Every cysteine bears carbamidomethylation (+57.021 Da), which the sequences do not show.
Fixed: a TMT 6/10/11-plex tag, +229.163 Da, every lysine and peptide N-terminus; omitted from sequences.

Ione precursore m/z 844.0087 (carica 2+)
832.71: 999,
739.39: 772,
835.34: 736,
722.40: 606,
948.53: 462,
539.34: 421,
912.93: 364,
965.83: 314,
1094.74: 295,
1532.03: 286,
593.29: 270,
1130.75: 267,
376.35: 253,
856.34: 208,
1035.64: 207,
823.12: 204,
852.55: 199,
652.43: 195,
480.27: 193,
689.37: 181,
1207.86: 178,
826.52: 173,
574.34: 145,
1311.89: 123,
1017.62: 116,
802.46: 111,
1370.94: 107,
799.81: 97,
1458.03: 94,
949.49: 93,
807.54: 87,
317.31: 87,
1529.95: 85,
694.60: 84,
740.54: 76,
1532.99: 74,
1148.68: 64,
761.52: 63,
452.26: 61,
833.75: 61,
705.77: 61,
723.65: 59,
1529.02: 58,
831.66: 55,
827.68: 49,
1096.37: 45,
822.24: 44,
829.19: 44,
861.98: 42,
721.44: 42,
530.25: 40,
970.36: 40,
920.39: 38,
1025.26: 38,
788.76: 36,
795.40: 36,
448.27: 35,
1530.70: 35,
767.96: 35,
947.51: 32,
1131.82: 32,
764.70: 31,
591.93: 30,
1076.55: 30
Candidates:
#1 SYLELISLYK [0.99]
Modifications: only the fixed ones
Formula: C75[13C]8H133N13[15N]2O21
Calculated mass: 1686.0010 Da
Explained intensity: 54%
Bond coverage: 9 of 9
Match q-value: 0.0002
Organism: Paratrimastix pyriformis
Precursor neutral mass: 1686.003 Da
Order taken from the database: none
Annotated peaks: 317.31: b1, 376.35: y1, 452.26: a2, 480.27: b2, 539.34: y2, 593.29: b3, 652.43: y3, 694.60: a4, 721.44: y4-H2O, 722.40: b4, 739.39: y4, 740.54: y4 iso1, 807.54: a5, 852.55: y5, 947.51: y6-H2O, 948.53: b6, 949.49: b6 iso1, 965.83: y6, 1017.62: b7-H2O, 1035.64: b7, 1076.55: y7-H2O, 1094.74: y7, 1130.75: b8-H2O, 1131.82: b8-H2O iso1, 1148.68: b8, 1207.86: y8, 1311.89: b9, 1370.94: y9

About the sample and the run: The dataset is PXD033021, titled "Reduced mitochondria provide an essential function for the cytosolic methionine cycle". The analysed material came from Paratrimastix pyriformis. Sample conditions: material: cells; tmt channels: differential centrifugation subcellular fractions (LOPIT). Digestion was done with trypsin. Instrument = Orbitrap Fusion; fragmentation = CID. Fragment masses are of low resolution, good to about 0.5 m/z.